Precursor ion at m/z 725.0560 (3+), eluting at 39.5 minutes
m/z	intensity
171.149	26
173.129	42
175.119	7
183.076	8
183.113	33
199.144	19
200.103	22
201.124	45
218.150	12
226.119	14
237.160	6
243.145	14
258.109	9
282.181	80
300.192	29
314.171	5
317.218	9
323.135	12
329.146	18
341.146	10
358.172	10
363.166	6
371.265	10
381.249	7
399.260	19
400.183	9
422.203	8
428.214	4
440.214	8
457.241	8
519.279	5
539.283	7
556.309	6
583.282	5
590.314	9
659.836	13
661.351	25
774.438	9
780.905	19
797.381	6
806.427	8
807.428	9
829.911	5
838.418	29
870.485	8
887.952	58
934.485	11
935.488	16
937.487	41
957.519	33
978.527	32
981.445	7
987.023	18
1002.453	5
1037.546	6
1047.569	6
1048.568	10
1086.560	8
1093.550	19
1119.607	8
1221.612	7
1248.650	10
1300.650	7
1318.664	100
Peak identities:
- internal VV-CO, 171.149
- a2, 173.129
- b2-H2O, 183.113
- internal VV, 199.144
- b2, 201.124
- y2, 218.150
- internal PGA, 226.119
- internal NK, 243.145
- b3-H2O, 282.181
- b3, 300.192
- internal VVD, 314.171
- y3, 317.218
- internal VDN, 329.146
- internal PGAN[+0.9840], 341.146
- internal DNK, 358.172
- a4, 371.265
- b4-H2O, 381.249
- b4, 399.260
- internal VVDN, 428.214
- internal VDNK, 457.241
- y5, 519.279
- y6, 590.314
- y14^2, 659.836
- y7, 661.351
- y8, 774.438
- y16^2, 780.905
- y17-NH3^2, 829.911
- y17^2, 838.418
- y18^2, 887.952
- y19^2, 937.487
- y10, 978.527
- y20^2, 987.023
- y21^2, 1037.546
- y11, 1093.550
- y13, 1221.612
- y14-H2O, 1300.650
- y14, 1318.664
Sequence: VTVVVDNKPGAN[+0.9840]GFIAASDVAK
How sure: 99%
Mods: deamidation on N12; Chemical formula: C96H157N25O32; Calculated monoisotopic mass: 2172.1426 Da; Precursor mass error: +1.6 ppm; Bonds covered: 16 of 21; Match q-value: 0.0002; Source protein: Probable extra-cytoplasmic solute receptor (H16_B0066, Q0K552); Residues: 60-81; Organism: Cupriavidus necator; Observed mass: 2172.146 Da; Order taken from the database: N7-K8, G10-A11, G13-F14, S18-D19, A21-K22

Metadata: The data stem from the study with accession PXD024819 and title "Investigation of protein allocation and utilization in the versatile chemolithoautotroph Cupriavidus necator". Origin (species): Cupriavidus necator H16. Proteins were proteolysed with trypsin. Mass spectrometer Q Exactive HF, fragmentation HCD.